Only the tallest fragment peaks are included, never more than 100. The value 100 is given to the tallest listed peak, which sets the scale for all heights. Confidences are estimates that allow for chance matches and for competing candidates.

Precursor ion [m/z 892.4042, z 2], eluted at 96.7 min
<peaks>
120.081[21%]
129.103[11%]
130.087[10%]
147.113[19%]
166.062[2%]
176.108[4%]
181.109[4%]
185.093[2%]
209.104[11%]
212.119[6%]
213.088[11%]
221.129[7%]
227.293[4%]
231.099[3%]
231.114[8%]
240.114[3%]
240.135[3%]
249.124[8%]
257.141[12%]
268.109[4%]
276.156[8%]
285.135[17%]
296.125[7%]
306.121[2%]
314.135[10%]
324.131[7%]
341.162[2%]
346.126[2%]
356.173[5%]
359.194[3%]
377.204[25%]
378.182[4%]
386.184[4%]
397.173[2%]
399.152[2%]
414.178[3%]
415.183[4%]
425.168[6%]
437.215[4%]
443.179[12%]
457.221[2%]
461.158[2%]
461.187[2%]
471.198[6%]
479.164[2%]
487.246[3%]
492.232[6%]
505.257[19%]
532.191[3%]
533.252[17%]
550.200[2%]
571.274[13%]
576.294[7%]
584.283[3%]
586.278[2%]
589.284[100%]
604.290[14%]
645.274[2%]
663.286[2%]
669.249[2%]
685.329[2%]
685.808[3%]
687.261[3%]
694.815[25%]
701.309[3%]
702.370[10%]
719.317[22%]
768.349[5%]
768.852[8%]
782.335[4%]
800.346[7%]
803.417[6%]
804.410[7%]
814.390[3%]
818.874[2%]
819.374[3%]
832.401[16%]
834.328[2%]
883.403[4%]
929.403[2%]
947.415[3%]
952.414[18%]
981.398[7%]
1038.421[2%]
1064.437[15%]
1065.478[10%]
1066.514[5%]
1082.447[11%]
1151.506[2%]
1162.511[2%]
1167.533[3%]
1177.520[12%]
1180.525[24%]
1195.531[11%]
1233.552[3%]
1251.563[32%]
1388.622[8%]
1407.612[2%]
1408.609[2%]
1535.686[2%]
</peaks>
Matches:
1. FTFHADIC(+45.99)TLPDTEK - very high
Modified residues: methylthio (MMTS) blocking on C8
Chemical formula: C79H118N18O25S2
Theoretical neutral mass: 1782.7957 Da
Precursor mass error: -1.0 ppm
From protein: Albumin (ALB, P02769)
Measured neutral mass: 1782.794 Da
Marked peaks: 120.081 F immonium, 129.103 y1-H2O, 130.087 y1-NH3, 147.113 y1, 181.109 HA-CO internal, 185.093 PD-CO internal, 209.104 HA internal, 213.088 PD internal, 221.129 a2, 231.099 TE internal, 231.114 b2-H2O, 249.124 b2, 257.141 FH-CO internal, 276.156 y2, 285.135 FH internal, 296.125 PDT-H2O internal, 314.135 PDT internal, 324.131 HAD internal, 346.126 DTE internal, 356.173 FHA internal, 359.194 y3-H2O, 377.204 y3, 378.182 b3-H2O, 386.184 TFH internal, 437.215 HADI internal, 443.179 PDTE internal, 457.221 TFHA internal, 461.187 C(+45.99)TLP internal, 471.198 FHAD internal, 479.164 DIC(+45.99)T internal, 492.232 y4, 505.257 a4, 533.252 b4, 571.274 y5-H2O, 576.294 a5, 586.278 b5-H2O, 589.284 y5, 604.290 b5, 685.808 y12-H2O++, 694.815 y12++, 701.309 b6-H2O, 702.370 y6, 719.317 b6, 768.349 y13++, 768.852 y13++ isotope, 803.417 y7, 804.410 a7, 814.390 b7-H2O, 818.874 y14++, 819.374 y14++ isotope, 832.401 b7, 883.403 precursor-H2O++, 952.414 y8, 981.398 b8, 1064.437 b9-H2O, 1082.447 b9, 1162.511 y10-H2O, 1167.533 a10, 1177.520 b10-H2O, 1180.525 y10, 1195.531 b10, 1233.552 y11-H2O, 1251.563 y11, 1388.622 y12, 1407.612 b12, 1408.609 b12 isotope, 1535.686 y13

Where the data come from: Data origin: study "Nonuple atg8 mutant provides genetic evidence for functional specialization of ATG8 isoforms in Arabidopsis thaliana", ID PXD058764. Taxonomy: Arabidopsis thaliana. Experimental condition: strain: Col-0; material: seedlings, 7-day-old; extract: streptavidin pull-down of biotinylated proteins, on-bead trypsin digest. Digestion was done with trypsin. The mass spectrometer used was Orbitrap Exploris 480, with HCD as the fragmentation method.